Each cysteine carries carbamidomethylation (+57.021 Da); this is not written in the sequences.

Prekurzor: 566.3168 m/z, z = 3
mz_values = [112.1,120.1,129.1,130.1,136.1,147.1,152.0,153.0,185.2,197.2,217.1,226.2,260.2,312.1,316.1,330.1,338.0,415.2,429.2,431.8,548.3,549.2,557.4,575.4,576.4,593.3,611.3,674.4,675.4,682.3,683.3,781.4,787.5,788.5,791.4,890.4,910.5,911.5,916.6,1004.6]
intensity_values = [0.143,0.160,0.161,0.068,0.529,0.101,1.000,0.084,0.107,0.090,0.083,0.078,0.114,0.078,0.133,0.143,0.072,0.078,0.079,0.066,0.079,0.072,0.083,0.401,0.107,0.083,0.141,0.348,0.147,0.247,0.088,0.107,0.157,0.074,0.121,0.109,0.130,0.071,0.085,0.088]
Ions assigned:
147.1  y1 +K
260.2  y2 +L
575.4  y5 +SEV
674.4  y6 +V
338.0  y6^2+
787.5  y7 +I
916.6  y8 +E
112.1  b1 +[Gln->pyro-Glu]-Q
611.3  b5
682.3  b6 +A
781.4  b7 +V
910.5  b8 +E
129.1  y1-H2O
557.4  y5-H2O
593.3  b5-H2O
197.2  a2
576.4  y5 iso1
675.4  y6 iso1
683.3  b6 iso1
788.5  y7 iso1
911.5  b8 iso1
Peptide call: [Gln->pyro-Glu]-QIEKEAVEIVSEVLK, 99%
Modifications: cyclisation to pyroglutamate on the N-terminus
Monoisotopic mass: 1695.9295 Da
Mass error: -0.5 ppm
Bonds covered: 9 of 14
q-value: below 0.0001
Source protein: Phosphoglucomutase (pgm, P36938)
Residues: 530-544
Taxon: Escherichia coli

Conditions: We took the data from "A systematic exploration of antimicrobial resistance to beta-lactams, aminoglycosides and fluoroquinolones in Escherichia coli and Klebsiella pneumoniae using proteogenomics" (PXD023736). Source species: Escherichia coli. Clinical Escherichia coli and Klebsiella pneumoniae isolates were profiled by whole genome sequencing, broth microdilution susceptibility testing and shotgun proteomics to see which antimicrobial resistance proteins can be detected by LC-MS/MS and explain resistance to beta-lactams, aminoglycosides and fluoroquinolones. Protein abundances, including porins, were compared between resistant and susceptible isolates. Sample conditions: material: cell pellet; medium: Mueller-Hinton II broth; time: overnight culture. The protease used was trypsin. The mass spectrometer used was Orbitrap Fusion Lumos, with HCD as the fragmentation method. The fragment scans are low resolution (about ±0.5 m/z).